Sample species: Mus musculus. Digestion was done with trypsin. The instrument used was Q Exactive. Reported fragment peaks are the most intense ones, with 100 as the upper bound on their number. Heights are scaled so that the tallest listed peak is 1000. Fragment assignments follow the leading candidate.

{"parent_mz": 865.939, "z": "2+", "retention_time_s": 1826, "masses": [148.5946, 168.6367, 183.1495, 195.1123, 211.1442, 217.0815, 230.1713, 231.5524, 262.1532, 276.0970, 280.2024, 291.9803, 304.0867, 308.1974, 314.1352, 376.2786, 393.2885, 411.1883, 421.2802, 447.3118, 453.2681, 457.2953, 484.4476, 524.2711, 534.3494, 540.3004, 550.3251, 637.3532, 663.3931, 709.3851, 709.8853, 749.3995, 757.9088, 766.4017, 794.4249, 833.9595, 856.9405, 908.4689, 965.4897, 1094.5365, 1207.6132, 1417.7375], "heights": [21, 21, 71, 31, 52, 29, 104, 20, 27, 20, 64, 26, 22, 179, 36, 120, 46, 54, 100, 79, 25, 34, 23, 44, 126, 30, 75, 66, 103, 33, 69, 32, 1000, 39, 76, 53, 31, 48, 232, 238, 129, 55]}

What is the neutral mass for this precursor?
1729.863 Da, found by subtracting 1.00728 from the m/z and multiplying the difference by 2.

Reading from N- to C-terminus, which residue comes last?
K = lysine.

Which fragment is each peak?
376.2786 -> y1, 447.3118 -> y2, 534.3494 -> y3, 663.3931 -> y4, 794.4249 -> y5, 908.4689 -> y6, 965.4897 -> y7, 1094.5365 -> y8, 1207.6132 -> y9, 1417.7375 -> y11, 709.3851 -> y11^2+, 757.9088 -> y12^2+, 217.0815 -> b2, 314.1352 -> b3, 411.1883 -> b4, 524.2711 -> b5, 637.3532 -> b6, 766.4017 -> b7, 749.3995 -> y12-17^2+, 856.9405 -> precursor-18^2+, 183.1495 -> PI-28 internal, 195.1123 -> PP internal, 211.1442 -> PI internal, 308.1974 -> PPI internal, 421.2802 -> PPII internal, 453.2681 -> PIIE internal, 550.3251 -> PPIIE internal, 230.1713 -> whole tag

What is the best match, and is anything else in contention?
TDPPIIEGNMESAK(tmt), probability 99%

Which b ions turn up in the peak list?
b2, b3, b4, b5, b6 and b7.

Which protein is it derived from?
Contactin-1 (Cntn1, P12960), residues 656 to 669.

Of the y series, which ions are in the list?
y1, y2, y3, y4, y5, y6, y7, y8, y9, y11 and y12.

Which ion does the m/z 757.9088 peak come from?
The ion y12^2+ gives the peak at m/z 757.9088; it corresponds to the last 12 residues (PPIIEGNMESAK), charge 2+.